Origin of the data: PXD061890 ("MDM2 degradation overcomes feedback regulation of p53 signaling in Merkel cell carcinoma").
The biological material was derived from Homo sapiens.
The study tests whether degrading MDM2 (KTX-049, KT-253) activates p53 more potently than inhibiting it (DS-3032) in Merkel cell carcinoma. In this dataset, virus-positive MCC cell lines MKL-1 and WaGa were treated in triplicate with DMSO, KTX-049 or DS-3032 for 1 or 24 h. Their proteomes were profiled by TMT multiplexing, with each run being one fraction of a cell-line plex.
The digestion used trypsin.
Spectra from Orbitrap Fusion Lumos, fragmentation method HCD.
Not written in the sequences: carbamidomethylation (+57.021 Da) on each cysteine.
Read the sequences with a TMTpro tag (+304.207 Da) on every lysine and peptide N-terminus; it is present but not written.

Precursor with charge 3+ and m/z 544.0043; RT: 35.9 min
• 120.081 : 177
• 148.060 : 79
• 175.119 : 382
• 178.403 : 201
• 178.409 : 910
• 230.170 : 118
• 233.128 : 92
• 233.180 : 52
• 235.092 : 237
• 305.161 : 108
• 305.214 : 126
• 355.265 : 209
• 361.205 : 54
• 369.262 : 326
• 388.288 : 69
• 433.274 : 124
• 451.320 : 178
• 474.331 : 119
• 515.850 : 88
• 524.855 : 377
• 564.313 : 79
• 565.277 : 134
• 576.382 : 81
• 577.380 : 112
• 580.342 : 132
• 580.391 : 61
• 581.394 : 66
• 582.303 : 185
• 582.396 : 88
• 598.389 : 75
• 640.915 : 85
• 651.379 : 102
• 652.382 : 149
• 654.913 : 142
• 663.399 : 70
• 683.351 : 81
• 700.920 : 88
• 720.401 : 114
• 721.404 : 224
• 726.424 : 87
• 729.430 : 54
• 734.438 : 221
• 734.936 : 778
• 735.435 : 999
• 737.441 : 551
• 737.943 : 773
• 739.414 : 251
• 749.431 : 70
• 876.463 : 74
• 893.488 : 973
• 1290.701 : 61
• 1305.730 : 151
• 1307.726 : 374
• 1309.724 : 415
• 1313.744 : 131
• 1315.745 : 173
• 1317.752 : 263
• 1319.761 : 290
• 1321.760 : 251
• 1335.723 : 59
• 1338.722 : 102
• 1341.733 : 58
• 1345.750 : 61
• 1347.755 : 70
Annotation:
* 175.119 = y1 +R
* 582.303 = y4 +PYF
* 683.351 = y5 +T
* 893.488 = y7 +PL
* 369.262 = b1(2+) +K
* 474.331 = b3(2+) +PL
* 524.855 = b4(2+) +T
* 654.913 = b6(2+) +PY
* 305.161 = y2-NH3
* 565.277 = y4-NH3
* 876.463 = y7-NH3
* 515.850 = b4-H2O(2+)
* 120.081 = imm. F
* 305.214 = intact tag
Best hit: KPLTPYFR (99%)
Mods: only the fixed ones
Intensity explained: 25%
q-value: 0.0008
From protein: Nucleolar transcription factor 1 (UBTF, P17480)
Residues: 114-121
Species: Homo sapiens
Order not fixed by the main ion series: P2-L3, P5-Y6